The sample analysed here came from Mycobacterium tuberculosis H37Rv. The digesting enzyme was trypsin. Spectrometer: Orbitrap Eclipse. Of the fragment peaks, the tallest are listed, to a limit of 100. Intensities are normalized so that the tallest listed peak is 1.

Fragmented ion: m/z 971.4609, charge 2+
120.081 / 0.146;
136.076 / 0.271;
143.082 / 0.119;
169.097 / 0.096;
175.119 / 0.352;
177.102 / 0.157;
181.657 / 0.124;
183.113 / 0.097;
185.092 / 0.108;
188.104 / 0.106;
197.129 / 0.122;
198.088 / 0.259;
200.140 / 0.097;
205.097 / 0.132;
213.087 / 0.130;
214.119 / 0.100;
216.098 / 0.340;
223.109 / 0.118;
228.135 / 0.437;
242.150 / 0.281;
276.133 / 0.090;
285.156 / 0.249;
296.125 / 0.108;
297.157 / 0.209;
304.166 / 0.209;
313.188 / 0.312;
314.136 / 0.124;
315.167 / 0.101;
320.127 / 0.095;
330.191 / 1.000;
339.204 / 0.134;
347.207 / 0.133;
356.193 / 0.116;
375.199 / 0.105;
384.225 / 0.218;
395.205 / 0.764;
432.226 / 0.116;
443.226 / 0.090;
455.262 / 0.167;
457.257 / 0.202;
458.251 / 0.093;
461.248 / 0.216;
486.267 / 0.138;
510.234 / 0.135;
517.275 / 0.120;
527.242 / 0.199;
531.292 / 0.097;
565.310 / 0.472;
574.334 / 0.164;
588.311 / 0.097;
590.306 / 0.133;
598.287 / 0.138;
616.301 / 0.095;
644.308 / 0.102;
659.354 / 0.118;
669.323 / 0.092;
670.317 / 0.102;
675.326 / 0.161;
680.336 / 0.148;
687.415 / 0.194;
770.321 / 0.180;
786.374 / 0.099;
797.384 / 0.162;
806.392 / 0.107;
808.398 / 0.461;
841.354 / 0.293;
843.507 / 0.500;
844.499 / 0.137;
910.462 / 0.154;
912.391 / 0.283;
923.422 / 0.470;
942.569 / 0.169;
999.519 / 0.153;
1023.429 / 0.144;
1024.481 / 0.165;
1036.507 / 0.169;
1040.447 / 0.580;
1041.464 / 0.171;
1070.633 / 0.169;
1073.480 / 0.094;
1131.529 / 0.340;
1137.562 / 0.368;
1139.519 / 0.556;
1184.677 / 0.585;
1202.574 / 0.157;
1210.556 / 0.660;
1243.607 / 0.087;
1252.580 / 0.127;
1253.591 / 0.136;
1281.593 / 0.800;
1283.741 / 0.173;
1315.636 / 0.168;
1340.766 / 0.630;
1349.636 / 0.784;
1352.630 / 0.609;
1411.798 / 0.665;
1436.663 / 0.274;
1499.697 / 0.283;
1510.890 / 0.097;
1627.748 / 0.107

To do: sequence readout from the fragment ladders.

The precursor has m/z 971.4609 and charge 2+, which gives a neutral mass of 1940.907 Da.

y series, C-terminal residue first, counted from water plus a proton (19.018):
y1 175.119: +156.101 = R
y3 395.205: +220.086 = a gap consistent with G + Y
y4 510.234: +115.029 = D
y6 770.321: +260.087 = a gap consistent with E + M
y7 841.354: +71.033 = A
y8 912.391: +71.037 = A
y9 1040.447: +128.056 = Q
y10 1139.519: +99.072 = V
y11 1210.556: +71.037 = A
y12 1281.593: +71.037 = A
y13 1352.630: +71.037 = A
y14 1499.697: +147.067 = F
y15 1627.748: +128.051 = Q
From the last y ion to the whole peptide (MH+): 314.17 = a gap consistent with K + W

b ions: N-terminus first, starting mass one proton (1.007):
b2 216.098: +215.091 = a gap consistent with N + T, or Q + S
b3 315.167: +99.069 = V
b4 443.226: +128.059 = Q

Combined: <215.091>VQFAAAVQAA<260.087>D<220.086>R. These steps give only the mass of each gap.

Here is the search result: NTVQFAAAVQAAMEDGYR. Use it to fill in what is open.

215.091 Da is NT, whose residues add up to 215.091.
260.087 Da is ME, whose residues add up to 260.083.
220.086 Da is GY, whose residues add up to 220.085.
Whole peptide: calculated 1940.905 Da, measured 1940.907.

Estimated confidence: confident, 99%
Assigned peaks: 1281.593: y12; 395.205: y3; 1210.556: y11; 1352.630: y13; 1040.447: y9; 1139.519: y10; 175.119: y1; 216.098: b2; 841.354: y7; 912.391: y8; 1499.697: y14; 136.076: Y immonium; 198.088: b2-H2O; 297.157: b3-H2O; 770.321: y6; 120.081: F immonium; 1023.429: y9-NH3; 510.234: y4; 1627.748: y15; 188.104: a2; 644.308: b6-NH3; 315.167: b3; 214.119: int. AAA; 786.374: b8-NH3; 443.226: b4
Likely also present: AAVAAASDGTIALLSYSPDTLDQDFATAR, charge 3, m/z 971.15; its peaks: 143.082: b2; 242.150: b3; 313.188: b4; 347.207: y3; 384.225: b5; 455.262: b6; 565.310: y5; 680.336: y6; 808.398: y7; 923.422: y8; 999.519: b12; 1036.507: y9; 1137.562: y10; 1252.580: y11; 1349.636: y12; 1436.663: y13